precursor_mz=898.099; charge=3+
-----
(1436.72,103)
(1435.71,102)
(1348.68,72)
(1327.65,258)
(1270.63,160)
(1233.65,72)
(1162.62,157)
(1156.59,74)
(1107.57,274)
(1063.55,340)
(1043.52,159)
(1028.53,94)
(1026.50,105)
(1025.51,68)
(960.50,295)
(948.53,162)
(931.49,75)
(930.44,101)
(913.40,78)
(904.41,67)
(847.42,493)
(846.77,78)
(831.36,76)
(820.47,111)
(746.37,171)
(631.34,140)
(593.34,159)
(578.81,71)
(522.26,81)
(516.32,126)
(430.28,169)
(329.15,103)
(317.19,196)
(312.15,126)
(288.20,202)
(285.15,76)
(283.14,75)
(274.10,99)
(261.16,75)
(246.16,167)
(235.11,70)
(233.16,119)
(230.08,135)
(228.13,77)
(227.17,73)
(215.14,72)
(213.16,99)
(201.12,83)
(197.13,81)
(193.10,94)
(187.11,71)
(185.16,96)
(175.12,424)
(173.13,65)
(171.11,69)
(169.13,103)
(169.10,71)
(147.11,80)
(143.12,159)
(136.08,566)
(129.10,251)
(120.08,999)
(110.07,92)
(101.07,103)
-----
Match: DFKNDGNLFGGSIGYFLTDDVELR 90%
Elemental formula: C121H178N30O40
Intensity explained: 54%
Backbone bonds with an ion: 11 of 23
Assignments: 120.08 is imm. F | 136.08 is imm. Y | 847.42 is y7 | 175.12 is y1 | 960.50 is y8 | 1107.57 is y9 | 1327.65 is y11 | 288.20 is y2 | 746.37 is y6 | 1270.63 is y10 | 143.12 is internal-IG-CO | 631.34 is y5 | 230.08 is internal-ND | 516.32 is y4 | 233.16 is internal-LF-CO | 201.12 is internal-SI | 197.13 is internal-LT-H2O | 228.13 is internal-NL | 285.15 is internal-GNL | 261.16 is internal-LF | 215.14 is internal-LT | 235.11 is a2 | 171.11 is internal-IG | 904.41 is b8 | 173.13 is internal-SI-CO

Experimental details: Protease: trypsin. Setup: Q Exactive HF, HCD.